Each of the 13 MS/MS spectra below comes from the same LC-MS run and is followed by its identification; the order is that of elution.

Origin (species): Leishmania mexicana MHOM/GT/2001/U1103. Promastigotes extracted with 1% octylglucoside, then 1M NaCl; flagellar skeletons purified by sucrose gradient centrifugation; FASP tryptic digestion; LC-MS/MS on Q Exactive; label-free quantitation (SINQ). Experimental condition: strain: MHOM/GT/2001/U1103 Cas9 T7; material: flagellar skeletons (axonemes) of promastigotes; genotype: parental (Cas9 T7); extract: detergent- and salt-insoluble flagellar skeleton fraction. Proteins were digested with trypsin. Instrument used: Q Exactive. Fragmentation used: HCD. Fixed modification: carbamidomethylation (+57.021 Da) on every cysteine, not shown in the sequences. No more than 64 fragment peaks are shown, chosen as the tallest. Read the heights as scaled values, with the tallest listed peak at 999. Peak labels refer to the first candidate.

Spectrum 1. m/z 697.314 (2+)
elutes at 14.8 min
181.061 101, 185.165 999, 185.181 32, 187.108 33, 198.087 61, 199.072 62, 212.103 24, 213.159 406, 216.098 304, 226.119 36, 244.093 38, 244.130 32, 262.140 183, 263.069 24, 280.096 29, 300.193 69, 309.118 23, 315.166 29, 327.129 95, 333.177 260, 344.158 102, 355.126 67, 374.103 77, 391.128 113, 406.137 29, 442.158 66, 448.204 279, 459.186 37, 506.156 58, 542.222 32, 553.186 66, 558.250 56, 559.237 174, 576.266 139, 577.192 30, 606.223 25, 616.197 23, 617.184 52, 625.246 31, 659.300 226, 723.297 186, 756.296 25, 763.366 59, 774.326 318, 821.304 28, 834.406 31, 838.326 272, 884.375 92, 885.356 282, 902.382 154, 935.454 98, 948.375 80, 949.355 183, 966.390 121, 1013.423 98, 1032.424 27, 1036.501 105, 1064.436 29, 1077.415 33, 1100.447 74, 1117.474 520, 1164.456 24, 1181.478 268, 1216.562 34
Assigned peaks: y2 262.14, y3 333.18, y4 448.20, y5 576.27, y6 723.30, y7 838.33, y8 966.39, y10 1181.48, b2 213.16, b3 300.19, y2-H2O 244.13, y3-H2O 315.17, y5-H2O 558.25, y5-NH3 559.24, y6-CH4SO 659.30, y7-CH4SO 774.33, y7-NH3 821.30, y8-CH4SO 902.38, y8-H2O 948.38, y8-NH3 949.36, y9-NH3 1077.42, y10-CH4SO 1117.47, y10-NH3 1164.46, a2 185.17, int VS 187.11, int SQ-H2O 198.09, int SQ 216.10, int QD 244.09, int DM[+15.9949] 263.07, int SQQ 344.16, int QDM[+15.9949] 391.13, int SQQD 459.19, int DM[+15.9949]QD 506.16
Putative IDs:
1) IVSQQDM[+15.9949]QDADK (confidence 99%)

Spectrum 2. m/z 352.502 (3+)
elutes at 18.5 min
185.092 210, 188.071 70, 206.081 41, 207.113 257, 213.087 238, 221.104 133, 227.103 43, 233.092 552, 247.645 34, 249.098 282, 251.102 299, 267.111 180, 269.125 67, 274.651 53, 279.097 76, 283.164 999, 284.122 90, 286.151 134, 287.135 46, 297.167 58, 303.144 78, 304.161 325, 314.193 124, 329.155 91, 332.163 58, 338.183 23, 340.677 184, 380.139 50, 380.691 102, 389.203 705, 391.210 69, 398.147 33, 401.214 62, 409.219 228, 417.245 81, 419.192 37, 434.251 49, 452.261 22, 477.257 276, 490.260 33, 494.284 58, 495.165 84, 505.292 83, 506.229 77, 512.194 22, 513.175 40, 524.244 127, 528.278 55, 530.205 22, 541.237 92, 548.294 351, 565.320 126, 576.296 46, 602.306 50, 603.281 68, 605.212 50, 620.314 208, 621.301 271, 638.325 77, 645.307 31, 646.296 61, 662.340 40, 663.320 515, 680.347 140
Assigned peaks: y3 494.28, y3++ 247.65, y4 565.32, y4++ 283.16, y5 680.35, y5++ 340.68, y6++ 389.20, b2 279.10, y2-NH3 314.19, y3-NH3 477.26, y4-NH3 548.29, y4-NH3++ 274.65, y5-H2O 662.34, y5-NH3 663.32, y5-NH3++ 332.16, y6-NH3++ 380.69, a2 251.10, int DP-CO 185.09, int DP 213.09, int PDA 284.12, int AYR 391.21
Putative IDs:
1) YDPDAYRR (confidence 99%)

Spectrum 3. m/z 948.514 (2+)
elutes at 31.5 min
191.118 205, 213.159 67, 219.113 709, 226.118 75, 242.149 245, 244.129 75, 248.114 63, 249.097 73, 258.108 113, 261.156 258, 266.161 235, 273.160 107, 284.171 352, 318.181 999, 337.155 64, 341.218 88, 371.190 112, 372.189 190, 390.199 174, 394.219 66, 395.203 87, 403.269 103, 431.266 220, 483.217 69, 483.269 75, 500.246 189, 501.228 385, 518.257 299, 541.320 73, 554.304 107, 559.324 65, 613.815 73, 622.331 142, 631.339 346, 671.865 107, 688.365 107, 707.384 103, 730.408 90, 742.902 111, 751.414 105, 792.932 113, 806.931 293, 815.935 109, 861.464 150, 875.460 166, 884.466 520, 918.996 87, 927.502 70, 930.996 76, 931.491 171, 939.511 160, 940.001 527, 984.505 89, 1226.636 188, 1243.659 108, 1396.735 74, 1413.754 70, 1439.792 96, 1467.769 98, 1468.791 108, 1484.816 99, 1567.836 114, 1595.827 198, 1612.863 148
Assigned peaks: y2 284.17, y4 483.27, y5 554.30, b4 541.32, b10 1243.66, b10++ 622.33, b11++ 671.87, b12 1413.75, b12++ 707.38, b13++ 742.90, b14 1612.86, b14++ 806.93, b15++ 875.46, y2-H2O 266.16, y3-H2O 394.22, y3-NH3 395.20, y15-H2O++ 861.46, b8-NH3 984.51, b10-NH3 1226.64, b10-NH3++ 613.82, b12-NH3 1396.74, b13-NH3 1467.77, b14-NH3 1595.83, prec-H2O++ 939.51, prec-NH3++ 940.00, int VAA 242.15, int EVAA 371.19, int QFLE 518.26
Putative IDs:
1) RRVENAQFLEVAAQHK (confidence 90%)

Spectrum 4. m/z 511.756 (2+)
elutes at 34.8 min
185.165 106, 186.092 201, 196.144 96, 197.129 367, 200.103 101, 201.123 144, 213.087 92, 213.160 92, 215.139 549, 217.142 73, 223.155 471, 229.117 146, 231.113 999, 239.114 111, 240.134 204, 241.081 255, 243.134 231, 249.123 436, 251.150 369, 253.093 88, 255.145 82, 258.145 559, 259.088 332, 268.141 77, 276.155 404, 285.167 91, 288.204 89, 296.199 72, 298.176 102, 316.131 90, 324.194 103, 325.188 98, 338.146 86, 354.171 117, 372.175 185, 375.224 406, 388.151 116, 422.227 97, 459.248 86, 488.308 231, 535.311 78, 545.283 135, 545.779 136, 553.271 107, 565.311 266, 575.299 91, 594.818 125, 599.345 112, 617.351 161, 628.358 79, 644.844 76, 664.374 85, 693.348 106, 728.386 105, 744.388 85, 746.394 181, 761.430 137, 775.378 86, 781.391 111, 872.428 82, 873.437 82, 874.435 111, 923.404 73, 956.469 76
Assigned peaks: y2 276.16, y3 375.22, y4 488.31, y5 617.35, y6 746.39, y2-H2O 258.15, y5-H2O 599.35, y6-H2O 728.39, b3-H2O 388.15, a2 249.12, int EEI 372.18
Putative IDs:
1) EFEEIVEK (confidence 99%)

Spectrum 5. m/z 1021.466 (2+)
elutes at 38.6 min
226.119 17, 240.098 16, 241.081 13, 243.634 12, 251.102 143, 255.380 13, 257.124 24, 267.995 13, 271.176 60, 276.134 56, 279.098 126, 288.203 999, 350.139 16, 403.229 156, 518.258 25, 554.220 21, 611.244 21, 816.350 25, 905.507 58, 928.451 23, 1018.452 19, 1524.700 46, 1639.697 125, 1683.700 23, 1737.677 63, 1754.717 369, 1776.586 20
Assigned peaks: y2 288.20, y3 403.23, y4 518.26, b2 279.10, b4 554.22, b14 1639.70, b15 1754.72, y2-NH3 271.18, y8-NH3 928.45, b15-NH3 1737.68, a2 251.10, int QQ 257.12, int FQ 276.13
Putative IDs:
1) DYFQQQEASAAREDDLR (confidence 90%)

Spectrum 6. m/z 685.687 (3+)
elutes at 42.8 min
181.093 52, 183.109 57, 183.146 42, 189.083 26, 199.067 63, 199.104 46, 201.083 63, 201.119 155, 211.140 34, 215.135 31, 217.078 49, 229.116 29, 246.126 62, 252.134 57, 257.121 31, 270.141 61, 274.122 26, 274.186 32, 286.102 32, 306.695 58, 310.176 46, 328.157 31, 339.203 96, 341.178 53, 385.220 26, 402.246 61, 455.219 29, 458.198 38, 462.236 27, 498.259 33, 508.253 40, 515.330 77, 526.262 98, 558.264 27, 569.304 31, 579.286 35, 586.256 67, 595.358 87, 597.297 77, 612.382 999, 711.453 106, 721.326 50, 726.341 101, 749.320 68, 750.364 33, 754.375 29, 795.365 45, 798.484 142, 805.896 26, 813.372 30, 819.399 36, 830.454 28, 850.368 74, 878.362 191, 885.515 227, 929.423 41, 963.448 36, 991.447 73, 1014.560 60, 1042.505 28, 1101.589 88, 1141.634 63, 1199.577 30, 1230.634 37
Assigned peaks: y2 274.19, y3 402.25, y4 515.33, y5 612.38, y5++ 306.70, y6 711.45, y7 798.48, y8 885.52, y9 1014.56, y10 1101.59, y11 1230.63, b2 229.12, b5 498.26, b9 754.38, y3-NH3 385.22, y5-NH3 595.36, int PLQ 339.20
Putative IDs:
1) EVPTAAGGAAESESSVPLQVR (confidence 99%)

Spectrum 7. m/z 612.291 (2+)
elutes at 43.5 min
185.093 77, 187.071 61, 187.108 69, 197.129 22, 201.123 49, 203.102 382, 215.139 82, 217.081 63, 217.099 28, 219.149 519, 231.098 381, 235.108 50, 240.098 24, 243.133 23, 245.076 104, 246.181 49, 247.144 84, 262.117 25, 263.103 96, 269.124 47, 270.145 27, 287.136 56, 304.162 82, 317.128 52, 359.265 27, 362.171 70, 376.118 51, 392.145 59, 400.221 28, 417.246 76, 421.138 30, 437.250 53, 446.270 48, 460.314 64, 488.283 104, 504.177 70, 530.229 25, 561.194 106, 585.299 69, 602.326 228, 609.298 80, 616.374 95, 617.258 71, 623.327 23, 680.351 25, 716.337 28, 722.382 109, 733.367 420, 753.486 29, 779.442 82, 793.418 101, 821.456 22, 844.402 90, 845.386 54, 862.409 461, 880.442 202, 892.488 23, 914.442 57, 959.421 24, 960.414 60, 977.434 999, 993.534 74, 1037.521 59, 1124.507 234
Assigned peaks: y2 304.16, y3 417.25, y4 488.28, y5 602.33, y6 733.37, y7 862.41, y8 977.43, y9 1124.51, b2 247.14, b3 362.17, y2-NH3 287.14, y3-NH3 400.22, y5-NH3 585.30, y6-NH3 716.34, y7-H2O 844.40, y7-NH3 845.39, y8-H2O 959.42, y8-NH3 960.41, a2 219.15, int IE-CO 215.14, int DE-CO 217.08, int FD-CO 235.11, int IE 243.13, int DE 245.08, int FD 263.10, int MNA 317.13, int DEM 376.12, int FDE 392.15
Putative IDs:
1) VFDEMNAIER (confidence 99%)

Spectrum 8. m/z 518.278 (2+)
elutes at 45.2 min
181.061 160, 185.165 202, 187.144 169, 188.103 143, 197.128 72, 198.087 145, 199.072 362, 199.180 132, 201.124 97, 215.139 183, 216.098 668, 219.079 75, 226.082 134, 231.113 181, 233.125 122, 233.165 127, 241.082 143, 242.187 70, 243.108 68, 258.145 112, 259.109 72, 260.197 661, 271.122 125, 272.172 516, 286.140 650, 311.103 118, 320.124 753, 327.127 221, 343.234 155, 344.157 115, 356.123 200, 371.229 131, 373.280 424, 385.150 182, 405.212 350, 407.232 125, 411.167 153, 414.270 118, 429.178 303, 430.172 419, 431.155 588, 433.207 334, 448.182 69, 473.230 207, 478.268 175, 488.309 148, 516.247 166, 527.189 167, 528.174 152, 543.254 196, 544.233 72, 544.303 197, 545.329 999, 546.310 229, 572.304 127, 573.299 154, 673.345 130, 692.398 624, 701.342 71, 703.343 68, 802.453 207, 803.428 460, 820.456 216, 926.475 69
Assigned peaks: y2 260.20, y3 373.28, y4 488.31, y5 545.33, y6 692.40, y7 820.46, b2 216.10, b3 344.16, y2-H2O 242.19, y7-H2O 802.45, y7-NH3 803.43, b2-H2O 198.09, b2-NH3 199.07, b3-NH3 327.13, a2 188.10, int GDL 286.14, int FGD 320.12, int FGDL 433.21, int QFGD 448.18
Putative IDs:
1) TNQFGDLIK (confidence 99%)

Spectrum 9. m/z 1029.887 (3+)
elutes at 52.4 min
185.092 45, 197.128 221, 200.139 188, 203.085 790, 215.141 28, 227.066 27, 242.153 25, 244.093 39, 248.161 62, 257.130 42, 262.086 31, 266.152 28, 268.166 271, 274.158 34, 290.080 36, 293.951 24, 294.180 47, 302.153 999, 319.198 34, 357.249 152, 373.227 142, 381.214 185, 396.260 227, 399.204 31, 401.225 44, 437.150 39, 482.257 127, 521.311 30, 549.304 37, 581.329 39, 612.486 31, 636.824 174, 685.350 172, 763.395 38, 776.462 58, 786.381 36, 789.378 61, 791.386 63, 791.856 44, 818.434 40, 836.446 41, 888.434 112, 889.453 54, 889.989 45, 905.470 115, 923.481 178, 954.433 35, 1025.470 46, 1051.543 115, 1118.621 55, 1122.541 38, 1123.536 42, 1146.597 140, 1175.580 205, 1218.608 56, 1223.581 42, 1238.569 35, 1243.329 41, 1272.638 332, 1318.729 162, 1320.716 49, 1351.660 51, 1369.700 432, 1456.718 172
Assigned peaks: y2 248.16, y3 319.20, y4 482.26, y5 581.33, y10 1175.58, y11 1272.64, y11++ 636.82, y12 1369.70, y12++ 685.35, y13 1456.72, y22++ 1146.60, b2 203.09, b3 302.15, b4 401.23, a3 274.16, a4 373.23, int SP 185.09, int VP 197.13, int AK 200.14, int PVA 268.17, int PPV 294.18, int PPVS 381.21, int PVAK 396.26, int PPVSPA 549.30
Putative IDs:
1) MAVVPVAKPPVSPASSLSPPPSHCLVYATK (confidence 90%)

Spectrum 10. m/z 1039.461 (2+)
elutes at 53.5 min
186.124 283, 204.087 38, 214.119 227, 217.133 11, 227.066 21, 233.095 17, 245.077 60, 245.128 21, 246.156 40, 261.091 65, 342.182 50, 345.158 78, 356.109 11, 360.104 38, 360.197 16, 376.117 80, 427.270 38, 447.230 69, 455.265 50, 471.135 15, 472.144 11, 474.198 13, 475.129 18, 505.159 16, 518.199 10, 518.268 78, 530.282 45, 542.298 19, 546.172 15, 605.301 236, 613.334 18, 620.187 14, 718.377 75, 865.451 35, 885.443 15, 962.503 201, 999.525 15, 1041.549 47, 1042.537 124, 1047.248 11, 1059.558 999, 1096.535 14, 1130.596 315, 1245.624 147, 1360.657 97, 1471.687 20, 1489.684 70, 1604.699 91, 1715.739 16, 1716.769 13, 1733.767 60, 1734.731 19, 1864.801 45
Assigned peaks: y2 246.16, y3 360.20, y4 447.23, y5 518.27, y6 605.30, y7 718.38, y8 865.45, y9 962.50, y10 1059.56, y10++ 530.28, y11 1130.60, y12 1245.62, y13 1360.66, y14 1489.68, y15 1604.70, y16 1733.77, y17 1864.80, b2 214.12, b3 345.16, b4 474.20, y10-H2O 1041.55, y10-NH3 1042.54, y14-H2O 1471.69, y16-H2O 1715.74, a2 186.12, int PF-CO 217.13, int ED-H2O 227.07, int ME-CO 233.10, int ED 245.08, int PF 245.13, int ME 261.09, int PPF 342.18, int DED 360.10, int MED 376.12, int PPFL 455.27, int DEDD 475.13, int MEDE 505.16, int PPFLS 542.30, int PPFLSA 613.33
Putative IDs:
1) NVMEDEDDAPPFLSASNAR (confidence 99%)

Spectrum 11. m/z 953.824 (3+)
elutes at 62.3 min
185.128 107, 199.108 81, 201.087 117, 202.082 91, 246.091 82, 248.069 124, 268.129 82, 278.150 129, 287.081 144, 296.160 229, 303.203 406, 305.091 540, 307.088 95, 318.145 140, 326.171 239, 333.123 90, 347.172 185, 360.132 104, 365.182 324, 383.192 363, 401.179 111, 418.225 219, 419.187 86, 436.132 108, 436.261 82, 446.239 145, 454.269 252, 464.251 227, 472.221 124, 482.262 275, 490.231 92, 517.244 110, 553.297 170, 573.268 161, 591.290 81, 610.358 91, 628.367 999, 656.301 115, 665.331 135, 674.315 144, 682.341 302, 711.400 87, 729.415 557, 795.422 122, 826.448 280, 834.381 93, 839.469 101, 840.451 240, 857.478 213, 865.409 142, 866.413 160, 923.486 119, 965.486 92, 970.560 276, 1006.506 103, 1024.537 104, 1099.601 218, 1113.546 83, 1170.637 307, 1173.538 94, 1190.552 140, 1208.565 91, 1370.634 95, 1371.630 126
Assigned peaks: y3 303.20, y4 418.23, y6 628.37, y7 729.42, y8 857.48, y9 970.56, y10 1099.60, y11 1170.64, y16++ 826.45, b2 185.13, b5 517.24, b8 834.38, b12 1208.57, y6-H2O 610.36, y7-H2O 711.40, y8-H2O 839.47, y8-NH3 840.45, b12-H2O 1190.55, int TPP-H2O 278.15, int TPP 296.16, int PGY 318.15, int PLD 326.17, int MNS 333.12, int PPTS 383.19, int PPTSV 482.26, int PGYTA 490.23, int PPTSVA 553.30
Putative IDs:
1) LAMNSPGYTATTPPTSVAELQTPLDGVK (confidence 90%)
Probably mixed in: CSGMVEEFVAESCSAIK (2+), giving b2 248.07, b3 305.09, b4 436.13, y6 665.33, y8 865.41

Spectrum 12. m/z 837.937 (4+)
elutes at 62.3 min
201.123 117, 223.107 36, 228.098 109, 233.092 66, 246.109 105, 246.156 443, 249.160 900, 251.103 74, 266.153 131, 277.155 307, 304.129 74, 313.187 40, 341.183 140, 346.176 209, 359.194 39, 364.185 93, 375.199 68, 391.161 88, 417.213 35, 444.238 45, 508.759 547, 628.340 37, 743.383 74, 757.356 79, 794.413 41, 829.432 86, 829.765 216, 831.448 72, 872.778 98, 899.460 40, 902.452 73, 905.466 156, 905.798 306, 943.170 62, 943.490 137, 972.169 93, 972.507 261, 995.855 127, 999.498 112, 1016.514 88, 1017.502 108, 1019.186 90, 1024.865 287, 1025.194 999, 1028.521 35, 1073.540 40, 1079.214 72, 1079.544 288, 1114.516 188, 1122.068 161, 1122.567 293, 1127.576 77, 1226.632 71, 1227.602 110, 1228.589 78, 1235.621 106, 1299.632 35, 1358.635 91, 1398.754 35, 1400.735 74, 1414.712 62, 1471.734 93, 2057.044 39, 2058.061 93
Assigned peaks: y2 246.16, y3 375.20, y4++ 266.15, y7++ 444.24, y8 1016.51, y8++ 508.76, y13++ 794.41, y15++ 902.45, y18++ 1073.54, y19++ 1122.07, y21+++ 829.43, y23+++ 905.47, y24+++ 943.17, y25+++ 972.17, y26+++ 995.86, y27+++ 1024.87, y28+++ 1079.21, b2 277.16, b3 364.19, y6-NH3 757.36, y8-NH3 999.50, y9-NH3 1114.52, y10-NH3 1227.60, y11-NH3 1358.64, y12-NH3 1471.73, y22-NH3++ 1299.63, b3-H2O 346.18, b4-H2O 417.21, b13-NH3 1400.74, a2 249.16, int SI 201.12, int YS-CO 223.11, int SAS-H2O 228.10, int YS-H2O 233.09, int SAS 246.11, int YS 251.10, int SASI 359.19, y21+++ isotope 829.77, y23+++ isotope 905.80, y25+++ isotope 972.51, y27+++ isotope 1025.19, y19++ isotope 1122.57
Putative IDs:
1) IYSASIVESRPLTQSEVIMIDEINEREAR (confidence 99%)

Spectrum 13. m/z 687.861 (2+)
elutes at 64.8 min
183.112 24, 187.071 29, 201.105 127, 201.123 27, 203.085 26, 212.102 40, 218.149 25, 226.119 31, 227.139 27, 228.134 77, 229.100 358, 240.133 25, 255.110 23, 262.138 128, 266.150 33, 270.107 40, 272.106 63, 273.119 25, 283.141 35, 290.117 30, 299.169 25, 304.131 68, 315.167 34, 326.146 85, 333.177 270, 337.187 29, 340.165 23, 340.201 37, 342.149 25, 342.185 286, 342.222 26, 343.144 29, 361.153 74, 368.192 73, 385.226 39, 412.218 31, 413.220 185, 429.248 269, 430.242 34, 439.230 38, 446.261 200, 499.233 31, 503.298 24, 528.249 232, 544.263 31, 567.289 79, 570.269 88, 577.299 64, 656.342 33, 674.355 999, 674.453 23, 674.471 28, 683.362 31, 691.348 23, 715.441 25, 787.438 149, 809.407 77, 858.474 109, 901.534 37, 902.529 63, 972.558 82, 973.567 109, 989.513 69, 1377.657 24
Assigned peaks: y2 262.14, y3 333.18, y4 446.26, y5 577.30, y6 674.36, y7 787.44, y8 858.47, y9 989.51, b3 228.13, y3-H2O 315.17, y6-H2O 656.34, b5-H2O 368.19, b6-H2O 499.23, b7-H2O 570.27, int AD 187.07, int PM-CO 201.11, int MA 203.09, int PM 229.10, int GTM-H2O 272.11, int GTM 290.12, int TMA 304.13, int IPM 342.19, int GTMA 361.15, int MAIP 413.22, int PMLAD 528.25
Putative IDs:
1) GGLGTMAIPMLADK (confidence 99%)
Probably mixed in: TSHIQLEFAIETFDPNAK (3+), giving y2 218.15, b3 326.15, y4 429.25, b4 439.23, b5 567.29